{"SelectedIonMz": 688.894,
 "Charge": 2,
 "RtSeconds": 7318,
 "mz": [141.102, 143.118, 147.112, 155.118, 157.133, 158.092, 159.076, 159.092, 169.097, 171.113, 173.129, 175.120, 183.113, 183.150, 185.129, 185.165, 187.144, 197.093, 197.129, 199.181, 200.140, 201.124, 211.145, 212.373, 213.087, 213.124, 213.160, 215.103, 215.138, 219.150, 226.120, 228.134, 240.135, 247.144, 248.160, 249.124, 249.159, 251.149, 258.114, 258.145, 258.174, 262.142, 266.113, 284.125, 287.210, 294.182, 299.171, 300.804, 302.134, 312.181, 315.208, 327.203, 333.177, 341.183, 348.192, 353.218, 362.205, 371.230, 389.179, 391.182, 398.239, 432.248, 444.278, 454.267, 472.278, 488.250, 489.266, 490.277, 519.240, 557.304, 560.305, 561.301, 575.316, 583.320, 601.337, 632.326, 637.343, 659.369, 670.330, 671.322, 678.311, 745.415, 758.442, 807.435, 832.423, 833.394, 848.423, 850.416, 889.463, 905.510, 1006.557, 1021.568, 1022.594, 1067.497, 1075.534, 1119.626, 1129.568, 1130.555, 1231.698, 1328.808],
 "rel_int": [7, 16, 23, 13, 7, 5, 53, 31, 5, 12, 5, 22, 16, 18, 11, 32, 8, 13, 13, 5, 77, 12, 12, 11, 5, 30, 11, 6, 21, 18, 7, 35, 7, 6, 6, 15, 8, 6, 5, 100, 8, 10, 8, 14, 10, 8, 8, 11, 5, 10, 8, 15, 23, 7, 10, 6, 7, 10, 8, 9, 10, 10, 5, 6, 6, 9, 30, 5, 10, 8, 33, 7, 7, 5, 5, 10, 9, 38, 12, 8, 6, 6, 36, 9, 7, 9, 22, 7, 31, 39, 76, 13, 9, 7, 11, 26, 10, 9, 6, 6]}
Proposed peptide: SAVITFVVAGVADK (firm, 99%)
Share of listed intensity explained: 39%; Bond coverage: 12 of 13; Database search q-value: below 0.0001
Ions assigned:
y1	147.112
b2	159.076
int VAG	228.134
b3-18	240.135
b3	258.145
y2	262.142
int AGVA	299.171
int VVAG	327.203
y3	333.177
int TFV	348.192
b4-18	353.218
int ITF	362.205
b4	371.230
y4	432.248
b5-18	454.267
b5	472.278
y5	489.266
y6	560.305
b6-18	601.337
y7	659.369
y8	758.442
y9	905.510
y10	1006.557

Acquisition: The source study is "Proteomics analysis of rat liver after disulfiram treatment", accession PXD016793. This sample is of Rattus norvegicus origin. Recorded for this sample: strain: Sprague-Dawley; material: liver; treatment: none (standard diet alone); dose: 0 mg/kg body weight; medium: standard diet; time: 12 weeks. The sample was digested using trypsin. Spectra were acquired by HCD fragmentation; the instrument was Q Exactive.